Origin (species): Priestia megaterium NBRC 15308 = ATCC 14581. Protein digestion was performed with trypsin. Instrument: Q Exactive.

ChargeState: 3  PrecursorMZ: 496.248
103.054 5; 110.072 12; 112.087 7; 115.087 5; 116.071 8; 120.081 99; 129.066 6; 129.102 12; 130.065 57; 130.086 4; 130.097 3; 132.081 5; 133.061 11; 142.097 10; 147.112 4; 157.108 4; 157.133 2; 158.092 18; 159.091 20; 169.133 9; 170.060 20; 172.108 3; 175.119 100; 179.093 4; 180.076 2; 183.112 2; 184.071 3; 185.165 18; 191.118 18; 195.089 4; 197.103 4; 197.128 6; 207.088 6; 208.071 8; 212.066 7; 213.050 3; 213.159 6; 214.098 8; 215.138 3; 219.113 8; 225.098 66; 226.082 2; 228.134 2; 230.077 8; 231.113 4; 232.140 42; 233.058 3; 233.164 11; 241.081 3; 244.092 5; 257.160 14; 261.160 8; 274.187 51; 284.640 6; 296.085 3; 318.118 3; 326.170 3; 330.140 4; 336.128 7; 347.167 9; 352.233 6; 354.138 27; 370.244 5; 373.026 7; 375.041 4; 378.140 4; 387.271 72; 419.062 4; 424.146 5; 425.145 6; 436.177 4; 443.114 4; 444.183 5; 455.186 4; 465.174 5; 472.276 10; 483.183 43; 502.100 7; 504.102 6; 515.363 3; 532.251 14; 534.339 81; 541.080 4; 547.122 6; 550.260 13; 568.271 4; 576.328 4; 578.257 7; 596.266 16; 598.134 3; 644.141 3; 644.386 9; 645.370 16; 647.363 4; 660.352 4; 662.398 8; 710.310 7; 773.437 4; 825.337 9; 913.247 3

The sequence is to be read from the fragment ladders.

At charge 3+, a precursor m/z of 496.248 gives a neutral mass of 1485.722 Da.

The y ions, taken from the C-terminus, build up from water plus a proton (19.018):
y1 175.119: +156.101 = R
y2 274.187: +99.068 = V
y3 387.271: +113.084 = L/I
y4 534.339: +147.068 = F
y5 662.398: +128.059 = Q
The last y ion falls 824.33 short of MH+, which corresponds to a gap that this step does not resolve

b ladder as read from the N-terminus, with a proton (1.007) as the base:
b2 225.098: +224.091 = a mass that would fit H + S
b3 354.138: +129.040 = E
b4 483.183: +129.045 = E
b5 596.266: +113.083 = L/I
b6 710.310: +114.044 = N
b7 825.337: +115.027 = D

From these steps alone: <224.091>EELNDQFLVR. Any L could be I.

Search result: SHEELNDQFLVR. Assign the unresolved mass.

224.091 = SH (calculated 224.091)
The whole peptide comes to 1485.721 Da, against 1485.722 measured.

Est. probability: 99%
Fragment matches:
175.119,y1
120.081,F immonium
534.339,y4
387.271,y3
225.098,b2
274.187,y2
483.183,b4
354.138,b3
185.165,int. LV-28
158.092,y1-17
596.266,b5
645.370,y5-17
257.160,y2-17
110.072,H immonium
233.164,int. FL-28
825.337,b7
662.398,y5
230.077,int. ND
261.160,int. FL
710.310,b6
112.087,R-17 immonium
336.128,b3-18
578.257,b5-18
213.159,int. LV
207.088,b2-18
370.244,y3-17
244.092,int. DQ
465.174,b4-18
197.103,a2
455.186,a4
568.271,a5
157.108,y1-18
228.134,int. LN